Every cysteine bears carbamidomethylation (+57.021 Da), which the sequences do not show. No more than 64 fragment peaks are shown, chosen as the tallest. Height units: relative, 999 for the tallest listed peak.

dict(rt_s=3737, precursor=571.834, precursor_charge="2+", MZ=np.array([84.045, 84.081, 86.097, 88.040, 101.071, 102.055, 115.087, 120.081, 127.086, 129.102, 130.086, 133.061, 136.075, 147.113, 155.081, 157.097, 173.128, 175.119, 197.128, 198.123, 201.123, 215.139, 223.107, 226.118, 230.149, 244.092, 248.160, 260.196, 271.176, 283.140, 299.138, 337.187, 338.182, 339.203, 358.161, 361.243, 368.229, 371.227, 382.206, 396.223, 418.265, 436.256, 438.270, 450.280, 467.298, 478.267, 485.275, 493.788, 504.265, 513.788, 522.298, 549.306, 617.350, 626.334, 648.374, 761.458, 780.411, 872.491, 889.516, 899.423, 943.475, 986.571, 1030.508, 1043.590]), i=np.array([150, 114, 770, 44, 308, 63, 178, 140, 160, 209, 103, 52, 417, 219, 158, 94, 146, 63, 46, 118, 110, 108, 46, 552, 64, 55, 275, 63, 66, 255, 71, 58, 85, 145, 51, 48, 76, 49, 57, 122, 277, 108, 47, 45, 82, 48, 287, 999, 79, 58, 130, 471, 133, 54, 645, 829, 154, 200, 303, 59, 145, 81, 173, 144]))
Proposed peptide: VGPQLVMGLTK
Match confidence: 99%
Mods: none
Molecular formula: C51H91N13O14S
Calculated mass: 1141.6529 Da
Intensity explained: 76%
Backbone bonds with an ion: 10 of 10
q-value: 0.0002
Species: Segatella baroniae
Neutral mass: 1141.653 Da
Residues the ladder does not order: none
Ions assigned: 84.045 -> immonium Q-NH3; 84.081 -> immonium K-NH3; 86.097 -> immonium L/I; 101.071 -> immonium Q; 127.086 -> internal-GP-CO; 129.102 -> a2; 130.086 -> y1-NH3; 147.113 -> y1; 155.081 -> internal-GP; 157.097 -> b2; 197.128 -> internal-LT-H2O; 198.123 -> internal-PQ-CO; 215.139 -> internal-LT; 226.118 -> internal-PQ; 230.149 -> y2-H2O; 248.160 -> y2; 283.140 -> internal-GPQ; 339.203 -> internal-PQL; 361.243 -> y3; 382.206 -> b4; 396.223 -> internal-GPQL; 418.265 -> y4; 436.256 -> y8-H2O++; 438.270 -> internal-PQLV; 478.267 -> b5-NH3; 485.275 -> y9-NH3++; 493.788 -> y9++; 513.788 -> y10-NH3++; 522.298 -> y10++; 549.306 -> y5; 626.334 -> internal-PQLVMG; 648.374 -> y6; 761.458 -> y7; 872.491 -> y8-NH3; 889.516 -> y8; 986.571 -> y9; 1043.590 -> y10
Probably mixed in: ISYYLDELK (2+, m/z 572.30): 201.123 -> b2; 260.196 -> y2; 504.265 -> y4; 617.350 -> y5; 780.411 -> y6; 943.475 -> y7; 1030.508 -> y8

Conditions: Material from Segatella baroniae B14 was analysed. enzyme=trypsin. Instrument and fragmentation method: Q Exactive HF, HCD.